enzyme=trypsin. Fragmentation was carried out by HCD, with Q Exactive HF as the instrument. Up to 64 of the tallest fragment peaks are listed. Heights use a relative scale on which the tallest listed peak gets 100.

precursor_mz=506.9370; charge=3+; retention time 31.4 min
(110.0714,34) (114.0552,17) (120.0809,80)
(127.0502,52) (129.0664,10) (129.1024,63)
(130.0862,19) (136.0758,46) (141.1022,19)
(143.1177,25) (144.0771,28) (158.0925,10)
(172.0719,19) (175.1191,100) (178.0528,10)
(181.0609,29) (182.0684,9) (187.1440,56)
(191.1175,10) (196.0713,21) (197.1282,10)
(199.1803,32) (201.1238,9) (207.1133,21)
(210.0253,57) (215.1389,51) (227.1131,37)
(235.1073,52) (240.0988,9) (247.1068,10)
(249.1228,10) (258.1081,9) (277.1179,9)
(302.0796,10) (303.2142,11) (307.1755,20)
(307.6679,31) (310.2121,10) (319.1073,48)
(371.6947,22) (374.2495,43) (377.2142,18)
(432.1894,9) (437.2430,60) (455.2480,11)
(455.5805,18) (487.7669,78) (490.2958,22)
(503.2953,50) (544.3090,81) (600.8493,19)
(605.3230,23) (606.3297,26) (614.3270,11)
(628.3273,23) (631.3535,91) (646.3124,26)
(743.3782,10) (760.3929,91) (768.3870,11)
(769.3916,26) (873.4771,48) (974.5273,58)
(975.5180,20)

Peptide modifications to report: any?
Yes; carbamidomethylation on the N-terminus and oxidation on M2.

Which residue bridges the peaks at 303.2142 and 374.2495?
They sit 71.0353 apart, and that matches alanine (A) (residue mass 71.0371).

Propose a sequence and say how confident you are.
[Carbamidomethyl]-NM[Oxidation]LLTLEQEAKR
Confidence in the match: probable, 90%
Competing matches: none close

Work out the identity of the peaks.
* 144.0771 = a1
* 158.0925 = y1-NH3
* 172.0719 = b1
* 175.1191 = y1
* 187.1440 = int(LT-CO)
* 197.1282 = int(LT-H2O)
* 215.1389 = int(LT)
* 240.0988 = int(EQ-H2O)
* 258.1081 = int(EQ)
* 302.0796 = b2-NH3
* 303.2142 = y2
* 307.1755 = y5-H2O²⁺
* 307.6679 = y5-NH3²⁺
* 319.1073 = b2
* 371.6947 = y6-H2O²⁺
* 374.2495 = y3
* 432.1894 = b3
* 437.2430 = y7²⁺
* 487.7669 = y8²⁺
* 503.2953 = y4
* 544.3090 = y9²⁺
* 600.8493 = y10²⁺
* 614.3270 = y5-NH3
* 631.3535 = y5
* 760.3929 = y6
* 873.4771 = y7
* 974.5273 = y8

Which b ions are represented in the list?
b1, b2 and b3.

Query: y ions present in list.
y1, y2, y3, y4, y5, y6, y7, y8, y9 and y10.

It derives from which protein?
Large ribosomal subunit protein uL29m (MRPL47, Q9HD33), residues 110 to 121.

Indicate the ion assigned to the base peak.
m/z 175.1191 is due to y1, that is, the last residue (R), charge 1+.